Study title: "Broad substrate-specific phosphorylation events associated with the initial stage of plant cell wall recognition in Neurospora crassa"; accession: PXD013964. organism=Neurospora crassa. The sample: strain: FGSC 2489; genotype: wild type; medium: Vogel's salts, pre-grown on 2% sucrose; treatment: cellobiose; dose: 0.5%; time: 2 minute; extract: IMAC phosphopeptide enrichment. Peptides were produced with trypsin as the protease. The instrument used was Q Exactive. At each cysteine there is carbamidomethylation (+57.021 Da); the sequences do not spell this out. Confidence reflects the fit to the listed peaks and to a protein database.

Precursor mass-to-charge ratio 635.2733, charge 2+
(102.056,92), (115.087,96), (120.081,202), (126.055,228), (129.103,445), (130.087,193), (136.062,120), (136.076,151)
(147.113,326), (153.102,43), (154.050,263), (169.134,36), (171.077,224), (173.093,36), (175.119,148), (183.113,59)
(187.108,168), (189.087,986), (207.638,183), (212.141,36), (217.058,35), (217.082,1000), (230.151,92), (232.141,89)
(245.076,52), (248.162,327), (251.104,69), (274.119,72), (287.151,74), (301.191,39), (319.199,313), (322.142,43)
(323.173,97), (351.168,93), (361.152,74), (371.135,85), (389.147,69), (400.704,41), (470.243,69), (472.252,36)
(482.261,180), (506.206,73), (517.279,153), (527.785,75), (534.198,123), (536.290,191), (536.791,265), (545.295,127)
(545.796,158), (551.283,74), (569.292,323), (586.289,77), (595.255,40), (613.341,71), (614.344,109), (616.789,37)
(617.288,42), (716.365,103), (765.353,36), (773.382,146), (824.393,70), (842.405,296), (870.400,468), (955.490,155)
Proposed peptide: SEIS(+79.97)GFSYATK (0.99)
Elemental formula: C53H81N12O22P | Monoisotopic mass: 1268.5326 Da | Error: -0.4 ppm | Intensity explained: 56% | Bond coverage: 8 of 10 | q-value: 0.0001 | Protein match: chitin synthase (chs-5, Q7RVP6) | Taxon: Neurospora crassa | Neutral mass: 1268.532 Da | Stretches of unproven order: S1-E2, I3-S4
Matched peaks:
147.113 y1
248.162 y2
319.199 y3
482.261 y4
569.292 y5
716.365 y6
773.382 y7
217.082 b2
129.103 y1-H2O
130.087 y1-NH3
230.151 y2-H2O
301.191 y3-H2O
551.283 y5-H2O
842.405 y8-H3PO4
955.490 y9-H3PO4
189.087 a2
586.289 parent-H3PO4²⁺
173.093 int. AT
251.104 int. SY
322.142 int. SYA
102.056 Imm-E
120.081 Imm-F
136.076 Imm-Y